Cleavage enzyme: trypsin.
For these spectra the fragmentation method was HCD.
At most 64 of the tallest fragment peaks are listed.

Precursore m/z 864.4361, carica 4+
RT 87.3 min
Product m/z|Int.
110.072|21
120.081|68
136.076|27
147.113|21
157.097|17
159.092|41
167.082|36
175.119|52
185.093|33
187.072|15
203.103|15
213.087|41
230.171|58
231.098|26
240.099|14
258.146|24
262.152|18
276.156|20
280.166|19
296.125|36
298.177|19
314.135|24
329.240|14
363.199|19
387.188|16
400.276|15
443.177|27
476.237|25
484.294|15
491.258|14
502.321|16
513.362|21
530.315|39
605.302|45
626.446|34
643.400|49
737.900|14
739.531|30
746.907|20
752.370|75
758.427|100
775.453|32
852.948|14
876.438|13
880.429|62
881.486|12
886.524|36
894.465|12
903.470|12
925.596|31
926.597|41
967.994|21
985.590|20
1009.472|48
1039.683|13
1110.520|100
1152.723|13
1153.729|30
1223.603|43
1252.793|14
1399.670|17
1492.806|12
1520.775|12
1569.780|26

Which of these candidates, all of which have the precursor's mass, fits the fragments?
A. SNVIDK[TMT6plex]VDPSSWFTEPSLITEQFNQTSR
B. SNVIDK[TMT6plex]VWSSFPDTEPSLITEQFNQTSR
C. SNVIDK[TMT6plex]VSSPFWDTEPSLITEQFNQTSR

B; SNVIDK[TMT6plex]VWSSFPDTEPSLITEQFNQTSR.

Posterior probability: 99%
Explained peaks: 175.119 is y_1+, 262.152 is y_2+, 363.199 is y_3+, 491.258 is y_4+, 605.302 is y_5+, 752.370 is y_6+, 880.429 is y_7+, 1009.472 is y_8+, 1110.520 is y_9+, 1223.603 is y_10+, 1520.775 is y_13+, 886.524 is b_6+, 985.590 is b_7+, 1492.806 is b_11+, 746.907 is b_11++, 852.948 is b_13++, 903.470 is b_14++, 967.994 is b_15++, 484.294 is b_7-H2O++, 737.900 is b_11-H2O++, 894.465 is b_14-H2O++, 157.097 is int(PS-CO), 167.082 is int(PS-H2O), 185.093 is int(PS), 203.103 is int(TE-CO), 213.087 is int(PD), 231.098 is int(TE), 280.166 is int(PSL-H2O), 296.125 is int(PDT-H2O), 298.177 is int(PSL), 314.135 is int(PDT), 443.177 is int(PDTE), 120.081 is imm F, 159.092 is imm W, 230.171 is cleaved tag